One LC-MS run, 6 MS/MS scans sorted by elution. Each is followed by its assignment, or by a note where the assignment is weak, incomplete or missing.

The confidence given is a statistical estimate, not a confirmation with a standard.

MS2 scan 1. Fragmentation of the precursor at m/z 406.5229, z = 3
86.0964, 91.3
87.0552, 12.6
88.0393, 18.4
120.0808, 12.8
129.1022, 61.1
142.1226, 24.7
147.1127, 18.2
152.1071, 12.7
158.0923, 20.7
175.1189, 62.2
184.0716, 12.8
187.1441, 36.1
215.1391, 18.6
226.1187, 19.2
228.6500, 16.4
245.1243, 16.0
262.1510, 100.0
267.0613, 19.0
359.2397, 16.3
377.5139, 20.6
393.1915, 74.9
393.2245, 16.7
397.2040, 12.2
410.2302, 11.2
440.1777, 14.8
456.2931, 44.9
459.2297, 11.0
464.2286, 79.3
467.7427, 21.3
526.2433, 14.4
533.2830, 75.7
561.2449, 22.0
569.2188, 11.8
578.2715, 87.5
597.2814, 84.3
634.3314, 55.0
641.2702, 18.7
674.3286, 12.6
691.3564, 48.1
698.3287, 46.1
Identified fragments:
175.1189 → y1 +R
262.1510 → y2 +S
393.1915 → y3 +M
464.2286 → y4 +A
578.2715 → y5 +N
691.3564 → y6 +I
410.2302 → y7++ +K
467.7427 → y8++ +D
158.0923 → y1-NH3
245.1243 → y2-NH3
561.2449 → y5-NH3
674.3286 → y6-NH3
459.2297 → y8-NH3++
267.0613 → b3-NH3
86.0964 → imm L/I
87.0552 → imm N
88.0393 → imm D
Potential peptides:
#1 N[Ammonia-loss]DADKINAMSR	0.70
#2 none of these	0.30
Neutral mass: 1216.547 Da

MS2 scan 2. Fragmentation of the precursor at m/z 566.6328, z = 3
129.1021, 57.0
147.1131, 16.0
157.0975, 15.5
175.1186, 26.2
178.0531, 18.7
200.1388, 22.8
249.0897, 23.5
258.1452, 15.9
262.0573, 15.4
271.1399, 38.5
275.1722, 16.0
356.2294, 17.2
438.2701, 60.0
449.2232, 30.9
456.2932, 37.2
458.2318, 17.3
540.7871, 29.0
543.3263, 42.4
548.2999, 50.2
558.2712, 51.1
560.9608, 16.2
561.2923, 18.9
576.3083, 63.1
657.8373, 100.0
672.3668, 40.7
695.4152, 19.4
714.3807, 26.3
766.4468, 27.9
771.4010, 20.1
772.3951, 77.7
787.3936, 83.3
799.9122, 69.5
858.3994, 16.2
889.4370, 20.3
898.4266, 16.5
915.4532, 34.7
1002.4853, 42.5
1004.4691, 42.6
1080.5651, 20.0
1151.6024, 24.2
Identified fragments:
147.1131 → y1 +K
438.2701 → y4 +PPP
695.4152 → y6 +EK
766.4468 → y7 +A
1080.5651 → y10 +GEQ
540.7871 → y10++
1151.6024 → y11 +A
576.3083 → y11++
657.8373 → y12++ +Y
714.3807 → y13++ +L
771.4010 → y14++ +N
799.9122 → y15++ +G
157.0975 → b2 +VG
271.1399 → b3 +N
275.1722 → y5-NH3++
129.1021 → a2
560.9608 → prec-NH3+++
258.1452 → EK internal
561.2923 → prec-NH3+++ M+1
Potential peptides:
#1 VGNLYAGEQAEKPPPK	0.75
#2 none of these	0.25
Neutral mass: 1696.877 Da

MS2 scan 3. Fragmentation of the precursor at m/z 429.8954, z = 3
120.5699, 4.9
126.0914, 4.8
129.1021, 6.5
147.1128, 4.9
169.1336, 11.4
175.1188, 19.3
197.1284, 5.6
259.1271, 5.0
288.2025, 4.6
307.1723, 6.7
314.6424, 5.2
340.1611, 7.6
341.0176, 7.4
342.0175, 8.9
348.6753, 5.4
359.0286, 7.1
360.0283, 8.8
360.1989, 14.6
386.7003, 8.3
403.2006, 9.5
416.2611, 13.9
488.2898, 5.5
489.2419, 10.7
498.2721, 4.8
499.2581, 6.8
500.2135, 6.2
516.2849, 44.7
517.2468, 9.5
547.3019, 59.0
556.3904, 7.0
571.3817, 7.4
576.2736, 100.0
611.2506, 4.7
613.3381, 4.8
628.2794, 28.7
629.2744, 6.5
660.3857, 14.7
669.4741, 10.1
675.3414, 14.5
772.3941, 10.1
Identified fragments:
175.1188 → y1 +R
360.1989 → y3 +NA
489.2419 → y4 +E
576.2736 → y5 +S
675.3414 → y6 +V
772.3941 → y7 +P
386.7003 → y7++
403.2006 → b3 +[Acetyl]-KTM
516.2849 → b4 +I
613.3381 → b5 +P
307.1723 → b5++
498.2721 → b4-H2O
499.2581 → b4-NH3
488.2898 → a4
169.1336 → PV-CO internal
197.1284 → PV internal
Potential peptides:
#1 [Acetyl]-KTMIPVSENAR	0.35
#2 none of these	0.65
Neutral mass: 1286.664 Da

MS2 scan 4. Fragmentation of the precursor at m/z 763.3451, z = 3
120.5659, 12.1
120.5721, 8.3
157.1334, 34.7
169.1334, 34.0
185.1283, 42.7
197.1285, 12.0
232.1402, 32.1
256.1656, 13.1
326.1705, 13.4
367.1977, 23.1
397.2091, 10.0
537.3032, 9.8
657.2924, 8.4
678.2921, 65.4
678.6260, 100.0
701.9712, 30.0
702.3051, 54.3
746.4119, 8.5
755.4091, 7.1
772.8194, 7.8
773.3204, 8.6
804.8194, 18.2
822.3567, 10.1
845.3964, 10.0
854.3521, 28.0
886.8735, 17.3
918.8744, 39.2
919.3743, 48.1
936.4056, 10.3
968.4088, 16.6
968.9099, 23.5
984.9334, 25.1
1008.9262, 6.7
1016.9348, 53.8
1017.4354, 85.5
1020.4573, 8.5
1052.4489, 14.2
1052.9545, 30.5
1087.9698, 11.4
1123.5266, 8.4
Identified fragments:
232.1402 → y2 +GR
845.3964 → y7
1017.4354 → y9 +GD
804.8194 → y13++
854.3521 → y14++ +V
918.8744 → y15++ +E
968.4088 → y16++ +V
1016.9348 → y17++ +P
678.2921 → y17+++
1052.4489 → y18++ +A
701.9712 → y18+++
1087.9698 → y19++ +A
185.1283 → b2 +LA
256.1656 → b3 +A
772.8194 → y13-CH4SO++
822.3567 → y14-CH4SO++
886.8735 → y15-CH4SO++
936.4056 → y16-CH4SO++
984.9334 → y17-CH4SO++
1020.4573 → y18-CH4SO++
157.1334 → a2
326.1705 → PVE internal
397.2091 → APVE internal
678.6260 → y17+++ M+1
702.3051 → y18+++ M+1
773.3204 → y13-CH4SO++ M+1
919.3743 → y15++ M+1
968.9099 → y16++ M+1
1052.9545 → y18++ M+1
Potential peptides:
#1 LAAPVEVEE[Carbamidomethyl]M[Oxidation]EGDNNRNDGR	0.20
#2 LAAPVEVE[Carbamidomethyl]EM[Oxidation]EGDNNRNDGR	0.20
#3 LAAPVEVEEM[Oxidation]E[Carbamidomethyl]GDNNRNDGR	0.20
#4 LAAPVEVEEM[Oxidation]EGD[Carbamidomethyl]NNRNDGR	0.10
#5 none of these	0.30
Neutral mass: 2287.013 Da

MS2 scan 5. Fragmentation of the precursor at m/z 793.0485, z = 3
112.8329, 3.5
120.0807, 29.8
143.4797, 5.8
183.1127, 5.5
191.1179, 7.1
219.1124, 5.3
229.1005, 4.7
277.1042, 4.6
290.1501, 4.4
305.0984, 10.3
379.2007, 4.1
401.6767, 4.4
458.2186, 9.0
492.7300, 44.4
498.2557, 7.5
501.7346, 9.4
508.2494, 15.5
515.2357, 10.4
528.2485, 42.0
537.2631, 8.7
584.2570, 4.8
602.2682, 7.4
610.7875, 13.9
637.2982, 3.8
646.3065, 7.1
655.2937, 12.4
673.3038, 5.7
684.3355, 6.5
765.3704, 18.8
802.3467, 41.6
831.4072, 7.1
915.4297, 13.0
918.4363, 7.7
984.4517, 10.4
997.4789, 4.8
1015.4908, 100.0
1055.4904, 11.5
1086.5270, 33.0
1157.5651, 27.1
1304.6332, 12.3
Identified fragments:
379.2007 → y3 +MTK
684.3355 → y6 +FSA
831.4072 → y7 +F
918.4363 → y8 +S
1015.4908 → y9 +P
508.2494 → y9++
1086.5270 → y10 +A
1157.5651 → y11 +A
1304.6332 → y12 +F
305.0984 → b2 +[Delta:H(2)C(2)]-M[Oxidation]M
515.2357 → b4 +PL
602.2682 → b5 +S
673.3038 → b6 +A
802.3467 → b7 +E
915.4297 → b8 +I
997.4789 → y9-H2O
584.2570 → b5-H2O
655.2937 → b6-H2O
984.4517 → b9-H2O
1055.4904 → b10-H2O
277.1042 → a2
191.1179 → AF-CO internal
219.1124 → AF internal
229.1005 → MP internal
290.1501 → AFA internal
498.2557 → PLSAE internal
637.2982 → PSFFSA internal
120.0807 → imm F
Potential peptides:
#1 [Delta:H(2)C(2)]-M[Oxidation]MPLSAEISAFAAPSFFSAMTK	0.45
#2 [Delta:H(2)C(2)]-MM[Oxidation]PLSAEISAFAAPSFFSAMTK	0.35
#3 none of these	0.20
Neutral mass: 2376.124 Da

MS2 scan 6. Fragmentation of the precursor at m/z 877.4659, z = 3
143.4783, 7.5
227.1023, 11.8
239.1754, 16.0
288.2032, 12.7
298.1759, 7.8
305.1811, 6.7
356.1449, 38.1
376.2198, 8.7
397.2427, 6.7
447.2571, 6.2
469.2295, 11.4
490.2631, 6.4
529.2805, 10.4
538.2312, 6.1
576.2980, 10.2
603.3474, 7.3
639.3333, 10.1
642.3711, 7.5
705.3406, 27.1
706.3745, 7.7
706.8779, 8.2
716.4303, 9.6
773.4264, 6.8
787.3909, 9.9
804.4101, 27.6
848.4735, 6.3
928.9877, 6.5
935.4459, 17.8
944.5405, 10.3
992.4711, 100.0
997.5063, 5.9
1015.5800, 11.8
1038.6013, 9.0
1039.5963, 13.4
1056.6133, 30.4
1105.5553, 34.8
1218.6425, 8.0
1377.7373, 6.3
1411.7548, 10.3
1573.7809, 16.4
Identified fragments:
305.1811 → y3 +GTK
376.2198 → y4 +A
447.2571 → y5 +A
576.2980 → y6 +E
705.3406 → y7 +E
804.4101 → y8 +V
935.4459 → y9 +M
992.4711 → y10 +G
1105.5553 → y11 +L
1218.6425 → y12 +I
1573.7809 → y15 +PEE
787.3909 → y15++
642.3711 → b11++
706.8779 → b12++ +E
848.4735 → b15++ +ILG
1039.5963 → b9-H2O
227.1023 → PE internal
356.1449 → PEE internal
469.2295 → PEEI internal
639.3333 → PEEILG internal
Potential peptides:
#1 RITTVLNMKPEEILGMVEEAAGTK	0.99
Modified residues: none
Molecular formula: C113H196N30O37S2
Precursor mass error: -2.3 ppm
Neutral mass: 2629.376 Da

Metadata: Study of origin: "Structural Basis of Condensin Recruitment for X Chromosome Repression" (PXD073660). Derived from Caenorhabditis elegans. Sample conditions: treatment: BS3 cross-linking; dose: 0.5 mM BS3; extract: in-gel trypsin digest of cross-linked bands. The protease used was trypsin. The experiment used Orbitrap Ascend as its mass spectrometer.